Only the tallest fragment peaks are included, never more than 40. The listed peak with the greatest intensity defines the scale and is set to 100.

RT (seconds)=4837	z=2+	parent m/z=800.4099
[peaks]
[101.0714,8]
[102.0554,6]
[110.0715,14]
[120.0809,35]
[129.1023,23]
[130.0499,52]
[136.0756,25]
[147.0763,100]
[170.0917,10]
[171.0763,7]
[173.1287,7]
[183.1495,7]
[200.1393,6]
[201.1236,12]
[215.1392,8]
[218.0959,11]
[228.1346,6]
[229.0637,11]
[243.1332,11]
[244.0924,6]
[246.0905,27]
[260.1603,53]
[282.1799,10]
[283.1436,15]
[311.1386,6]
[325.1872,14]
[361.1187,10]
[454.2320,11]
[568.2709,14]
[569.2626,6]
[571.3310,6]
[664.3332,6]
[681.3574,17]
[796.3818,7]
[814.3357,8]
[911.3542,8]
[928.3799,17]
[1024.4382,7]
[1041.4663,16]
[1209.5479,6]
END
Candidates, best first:
  NMDPLNENIVSLLQ | 0.99
Modified residues: none
Calculated mass: 1598.7974 Da
Precursor error: +4.9 ppm
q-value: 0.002
Interpreted peaks:
| m/z | ion |
|---|---|
| 147.0763 | y1 |
| 260.1603 | y2 |
| 246.0905 | b2 |
| 361.1187 | b3 |
| 814.3357 | b7 |
| 928.3799 | b8 |
| 1041.4663 | b9 |
| 130.0499 | y1-NH3 |
| 243.1332 | y2-NH3 |
| 229.0637 | b2-NH3 |
| 911.3542 | b8-NH3 |
| 1024.4382 | b9-NH3 |
| 1209.5479 | b11-H2O |
| 218.0959 | a2 |
| 173.1287 | internal SL-CO |
| 200.1393 | internal LN-CO |
| 201.1236 | internal SL |
| 228.1346 | internal LN |
| 244.0924 | internal NE |
| 325.1872 | internal PLN |
| 454.2320 | internal PLNE |
| 568.2709 | internal PLNEN |
| 681.3574 | internal PLNENI |
| 101.0714 | Q immonium |
| 102.0554 | E immonium |

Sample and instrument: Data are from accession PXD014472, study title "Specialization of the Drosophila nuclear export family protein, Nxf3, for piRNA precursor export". Taxon: Drosophila melanogaster. Ovaries from about 100 w1118 flies lysed in RIPA buffer, Nxf3 immunoprecipitated with an antibody on protein A/G magnetic beads, trypsin-digested on beads, analysed on a Q Exactive HF and searched with SequestHT in Proteome Discoverer 2.2. Conditions of this sample: strain: w1118; material: ovary; genotype: wild type (control); time: 3-5 days old; treatment: Nxf3 immunoprecipitation; extract: anti-Nxf3 immunoprecipitate, on-bead trypsin digest. enzyme=trypsin. Measured on Q Exactive HF (HCD).